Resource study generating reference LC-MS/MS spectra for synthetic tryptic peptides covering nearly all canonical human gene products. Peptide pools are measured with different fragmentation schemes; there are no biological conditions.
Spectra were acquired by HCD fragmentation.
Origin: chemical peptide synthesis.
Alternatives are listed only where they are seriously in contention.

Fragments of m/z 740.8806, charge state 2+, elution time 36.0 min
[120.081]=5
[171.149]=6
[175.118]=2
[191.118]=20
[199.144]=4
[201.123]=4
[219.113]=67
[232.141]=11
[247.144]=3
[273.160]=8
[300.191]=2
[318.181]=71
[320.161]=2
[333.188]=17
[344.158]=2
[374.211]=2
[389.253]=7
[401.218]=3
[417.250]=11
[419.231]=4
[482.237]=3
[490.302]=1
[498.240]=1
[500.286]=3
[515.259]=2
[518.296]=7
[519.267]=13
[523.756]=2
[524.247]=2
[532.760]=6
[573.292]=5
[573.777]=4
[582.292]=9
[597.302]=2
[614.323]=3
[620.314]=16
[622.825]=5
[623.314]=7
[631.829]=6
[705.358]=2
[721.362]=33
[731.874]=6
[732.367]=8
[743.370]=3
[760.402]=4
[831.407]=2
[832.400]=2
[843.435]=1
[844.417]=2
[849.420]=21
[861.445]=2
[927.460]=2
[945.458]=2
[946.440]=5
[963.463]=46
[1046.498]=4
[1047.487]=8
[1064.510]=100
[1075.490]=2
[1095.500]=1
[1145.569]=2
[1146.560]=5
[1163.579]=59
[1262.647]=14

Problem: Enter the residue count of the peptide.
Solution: 13 residues in total.

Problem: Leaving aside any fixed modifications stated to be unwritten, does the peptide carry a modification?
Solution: Modifications to report: none.

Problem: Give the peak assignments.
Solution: y1 = 175.118, y2 = 232.141, y3 = 333.188, y4 = 519.267, y5 = 620.314, y6 = 721.362, y7 = 849.420, y8 = 963.463, y8^2 = 482.237, y9 = 1064.510, y9^2 = 532.760, y10 = 1163.579, y10^2 = 582.292, y11 = 1262.647, y11^2 = 631.829, y12^2 = 705.358, b2 = 219.113, b3 = 318.181, b4 = 417.250, b5 = 518.296, b7 = 760.402, b8 = 861.445, y7-18 = 831.407, y7-17 = 832.400, y8-17 = 946.440, y9-18 = 1046.498, y9-17 = 1047.487, y9-18^2 = 523.756, y9-17^2 = 524.247, y10-18 = 1145.569, y10-17 = 1146.560, y10-18^2 = 573.292, y10-17^2 = 573.777, y11-18^2 = 622.825, y11-17^2 = 623.314, b5-18 = 500.286, b6-18 = 614.323, b7-17 = 743.370, b8-18 = 843.435, b8-17 = 844.417, b9-17 = 945.458, a2 = 191.118, a4 = 389.253, a5 = 490.302, precursor-18^2 = 731.874, precursor-17^2 = 732.367, internal-VV-28 = 171.149, internal-VV = 199.144, internal-VT = 201.123, internal-FV = 247.144, internal-VVT = 300.191, internal-TNQ = 344.158, imm. F = 120.081

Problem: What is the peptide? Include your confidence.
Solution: AFVVTNQTTWTGR - firm, 99%

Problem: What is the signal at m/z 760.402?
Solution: Peak m/z 760.402 -> b7: the first 7 residues (AFVVTNQ), charge 1+.